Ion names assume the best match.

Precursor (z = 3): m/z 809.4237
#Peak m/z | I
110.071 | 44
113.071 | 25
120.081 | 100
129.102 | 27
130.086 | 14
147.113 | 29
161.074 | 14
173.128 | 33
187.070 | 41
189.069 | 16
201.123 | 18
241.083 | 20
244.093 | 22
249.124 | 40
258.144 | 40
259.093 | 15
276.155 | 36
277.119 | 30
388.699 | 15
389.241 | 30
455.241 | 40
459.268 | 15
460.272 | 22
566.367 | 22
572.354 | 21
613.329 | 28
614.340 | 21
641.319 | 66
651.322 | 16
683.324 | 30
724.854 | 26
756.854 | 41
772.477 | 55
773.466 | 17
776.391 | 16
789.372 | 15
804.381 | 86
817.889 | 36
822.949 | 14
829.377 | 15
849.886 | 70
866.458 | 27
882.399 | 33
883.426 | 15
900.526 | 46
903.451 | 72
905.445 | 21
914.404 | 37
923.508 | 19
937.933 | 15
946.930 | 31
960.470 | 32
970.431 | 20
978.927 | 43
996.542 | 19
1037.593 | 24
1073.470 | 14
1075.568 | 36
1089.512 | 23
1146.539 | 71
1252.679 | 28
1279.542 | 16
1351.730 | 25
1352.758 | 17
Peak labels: y4 at 459.268, y5 at 572.354, y7 at 772.477, y8 at 900.526, y9 at 1037.593, y11 at 1252.679, y12 at 1351.730, y14²⁺ at 822.949, y15²⁺ at 866.458, y17²⁺ at 996.542, y19²⁺ at 1075.568, b2 at 277.119, a2 at 249.124, imm. H at 110.071, imm. F at 120.081
Sequence: FESAFLSH(+57.02)VVSQHQSLLGNIR (favoured, 70%)

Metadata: The sample was taken from Rattus norvegicus. Protease for the digest: trypsin. Fragment spectra were generated by HCD and measured on Orbitrap Exploris 480.